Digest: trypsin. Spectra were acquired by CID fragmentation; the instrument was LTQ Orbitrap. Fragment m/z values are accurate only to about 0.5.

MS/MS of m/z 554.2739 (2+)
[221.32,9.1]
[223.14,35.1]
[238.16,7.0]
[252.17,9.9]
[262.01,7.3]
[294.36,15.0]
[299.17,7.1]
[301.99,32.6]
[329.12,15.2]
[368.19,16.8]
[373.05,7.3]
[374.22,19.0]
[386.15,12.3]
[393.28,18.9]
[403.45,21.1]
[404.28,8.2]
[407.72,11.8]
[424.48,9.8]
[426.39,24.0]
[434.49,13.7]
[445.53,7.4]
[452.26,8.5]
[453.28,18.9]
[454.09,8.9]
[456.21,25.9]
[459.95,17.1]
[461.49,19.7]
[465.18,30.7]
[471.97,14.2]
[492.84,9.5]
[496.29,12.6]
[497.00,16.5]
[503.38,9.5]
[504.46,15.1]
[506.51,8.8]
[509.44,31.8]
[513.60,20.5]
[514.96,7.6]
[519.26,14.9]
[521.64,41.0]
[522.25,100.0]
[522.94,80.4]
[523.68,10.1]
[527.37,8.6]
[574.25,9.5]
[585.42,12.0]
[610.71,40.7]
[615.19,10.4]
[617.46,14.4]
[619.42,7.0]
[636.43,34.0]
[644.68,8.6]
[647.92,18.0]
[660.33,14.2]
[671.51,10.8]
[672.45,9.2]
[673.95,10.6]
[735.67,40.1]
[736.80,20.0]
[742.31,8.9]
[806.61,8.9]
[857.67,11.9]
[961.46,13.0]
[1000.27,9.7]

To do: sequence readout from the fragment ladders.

Charge 2+ and m/z 554.2739 put the neutral mass of the precursor at 1106.533 Da.

Take water plus a proton (19.018) as the start and read the y series from the C-terminus:
y2 294.36: +275.34 = possibly C(+57.02) + D, or F + K/Q, or K/Q + M(+15.99) (order not shown)
y3 393.28: +98.92 = V
y4 521.64: +128.36 = K/Q
y5 636.43: +114.79 = D
y6 735.67: +99.24 = V
y7 806.61: +70.94 = A
Taking the last y ion from MH+ leaves 300.93 = possibly D + W (order not shown)

b ladder, read from the N-terminal end, beginning with a proton (1.007):
b(n) 301.99: +300.98 = possibly D + W (order not shown)
b(n) 373.05: +71.06 = A
b(n) 961.46: +588.41 = an unresolved gap
MH+ - H2O - last b ion: 128.07 = K/Q

Across the two ladders, b 961.46 to the complement of y 294.36: 147.27 = maybe F, or M(+15.99)

Together the steps give {300.98}AVD(K/Q)V{147.27}(K/Q), with each open stretch written as its mass.

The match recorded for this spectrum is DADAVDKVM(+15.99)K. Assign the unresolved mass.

300.98: DAD, 301.091 by calculation
147.27: M(+15.99), 147.035 by calculation
The whole peptide comes to 1106.528 Da, against 1106.533 measured.

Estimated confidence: confident
Peak labels: 294.36 [y2 +M(+15.99)K], 393.28 [y3 +V], 521.64 [y4 +K], 636.43 [y5 +D], 735.67 [y6 +V], 806.61 [y7 +A], 461.49 [y8++ +D], 497.00 [y9++ +A], 301.99 [b3 +DAD], 373.05 [b4 +A], 961.46 [b9], 503.38 [y4-H2O], 504.46 [y4-NH3], 619.42 [y5-NH3], 736.80 [y6 isotope]